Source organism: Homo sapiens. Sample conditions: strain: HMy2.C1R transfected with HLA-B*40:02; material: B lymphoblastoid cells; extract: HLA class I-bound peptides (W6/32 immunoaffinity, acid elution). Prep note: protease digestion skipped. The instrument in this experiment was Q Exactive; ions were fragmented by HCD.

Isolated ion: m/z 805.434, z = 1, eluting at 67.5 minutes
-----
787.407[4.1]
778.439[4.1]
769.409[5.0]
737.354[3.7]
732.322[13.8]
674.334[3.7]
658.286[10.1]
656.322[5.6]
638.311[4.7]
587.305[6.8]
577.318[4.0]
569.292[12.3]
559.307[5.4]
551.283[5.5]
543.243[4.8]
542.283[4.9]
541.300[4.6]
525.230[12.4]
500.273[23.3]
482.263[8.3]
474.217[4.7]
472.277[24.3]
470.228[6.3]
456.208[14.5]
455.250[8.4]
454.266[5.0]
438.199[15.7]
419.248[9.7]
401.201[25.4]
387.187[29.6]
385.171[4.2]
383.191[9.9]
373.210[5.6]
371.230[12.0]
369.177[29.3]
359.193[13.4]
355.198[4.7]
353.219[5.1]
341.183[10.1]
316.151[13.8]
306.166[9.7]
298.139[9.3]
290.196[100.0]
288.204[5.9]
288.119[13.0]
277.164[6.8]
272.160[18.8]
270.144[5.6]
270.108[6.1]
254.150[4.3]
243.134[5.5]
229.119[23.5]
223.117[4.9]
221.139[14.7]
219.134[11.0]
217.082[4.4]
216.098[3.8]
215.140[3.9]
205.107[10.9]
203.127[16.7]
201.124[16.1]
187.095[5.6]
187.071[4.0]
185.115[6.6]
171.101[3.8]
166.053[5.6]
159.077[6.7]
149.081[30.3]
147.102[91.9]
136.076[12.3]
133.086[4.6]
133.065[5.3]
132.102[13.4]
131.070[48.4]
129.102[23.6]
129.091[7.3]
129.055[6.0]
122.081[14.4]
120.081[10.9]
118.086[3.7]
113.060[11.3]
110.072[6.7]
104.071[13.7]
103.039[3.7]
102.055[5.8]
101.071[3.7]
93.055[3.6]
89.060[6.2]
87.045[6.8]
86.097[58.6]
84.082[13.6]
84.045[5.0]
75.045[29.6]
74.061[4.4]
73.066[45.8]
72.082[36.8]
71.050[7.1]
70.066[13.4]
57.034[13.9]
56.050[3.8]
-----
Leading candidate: VESALSSL
P(correct): 0.50
Also possible: VESAISSL - 0.50
Mass alone cannot separate the I and L versions.
Observed mass: 804.427 Da
Fragment annotation (best match): y1+ at 132.10 | y2+ at 219.13 | y3+ at 306.17 | y4+ at 419.25 | y6+ at 577.32 | b2+ at 229.12 | b3+ at 316.15 | b4+ at 387.19 | b5+ at 500.27 | b6+ at 587.31 | b7+ at 674.33 | y5-H2O+ at 472.28 | y6-H2O+ at 559.31 | b4-H2O+ at 369.18 | b5-H2O+ at 482.26 | b6-H2O+ at 569.29 | b7-H2O+ at 656.32 | a2+ at 201.12 | a4+ at 359.19 | int(SAL-H2O) at 254.15 | int(ESA-H2O) at 270.11 | int(SAL) at 272.16 | int(ESA) at 288.12 | int(ESAL) at 401.20 | imm(V) at 72.08 | imm(E-H2O) at 84.05 | imm(L/I) at 86.10 | imm(E) at 102.06